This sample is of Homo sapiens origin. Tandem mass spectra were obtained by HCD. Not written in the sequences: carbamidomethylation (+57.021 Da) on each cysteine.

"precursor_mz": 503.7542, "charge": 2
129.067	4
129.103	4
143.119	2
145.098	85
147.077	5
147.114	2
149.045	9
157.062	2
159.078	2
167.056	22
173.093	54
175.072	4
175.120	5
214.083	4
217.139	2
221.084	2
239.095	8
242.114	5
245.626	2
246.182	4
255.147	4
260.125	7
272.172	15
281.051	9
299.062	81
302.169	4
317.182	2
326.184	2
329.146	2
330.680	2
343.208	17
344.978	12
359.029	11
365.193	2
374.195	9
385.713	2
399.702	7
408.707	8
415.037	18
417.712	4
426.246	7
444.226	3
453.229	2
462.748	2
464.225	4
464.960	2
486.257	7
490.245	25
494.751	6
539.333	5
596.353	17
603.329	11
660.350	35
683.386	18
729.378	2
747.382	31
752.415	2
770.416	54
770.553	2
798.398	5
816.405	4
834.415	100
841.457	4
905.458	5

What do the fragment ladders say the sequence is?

A precursor at m/z 503.7542 with charge 2+ means a neutral mass of 1005.494 Da.

The y ions, taken from the C-terminus, build up from water plus a proton (19.018):
y1 175.120: +156.102 = R
y2 272.172: +97.052 = P
y3 343.208: +71.036 = A
y4 490.245: +147.037 = M(+15.99)
y5 603.329: +113.084 = L/I
y6 660.350: +57.021 = G
y7 747.382: +87.032 = S
y8 834.415: +87.033 = S
y9 905.458: +71.043 = A
Final y -> MH+: 101.04 = T

b series from the N-terminal end, starting value H+ (1.007):
b2 173.093: +172.086 = a gap that could be A + T
b3 260.125: +87.032 = S

This spectrum was matched to TASSGLM(+15.99)APR, which has a computed mass of 1005.491 Da. Note that the steps do not separate L from I.

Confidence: confident
Labelled peaks: a2 145.098, int. SS-CO 147.077, int. SS-H2O 157.062, int. AS 159.078, b2 173.093, int. SS 175.072, y1 175.120, b3-H2O 242.114, y2-NH3 255.147, b3 260.125, y2 272.172, y5²⁺ 302.169, y3-NH3 326.184, b4-H2O 329.146, y6²⁺ 330.680, y3 343.208, y7-H2O²⁺ 365.193, y7²⁺ 374.195, y8-CH4SO²⁺ 385.713, y8-H2O²⁺ 408.707, y8²⁺ 417.712, y4-CH4SO 426.246, y9-H2O²⁺ 444.226, y9²⁺ 453.229, y4 490.245, precursor-H2O²⁺ 494.751, y5-CH4SO 539.333, y6-CH4SO 596.353, y5 603.329, y6 660.350, y7-CH4SO 683.386, y7-H2O 729.378, y7 747.382, y8-CH4SO 770.416, y8-H2O 816.405, y8 834.415, y9-CH4SO 841.457, y9 905.458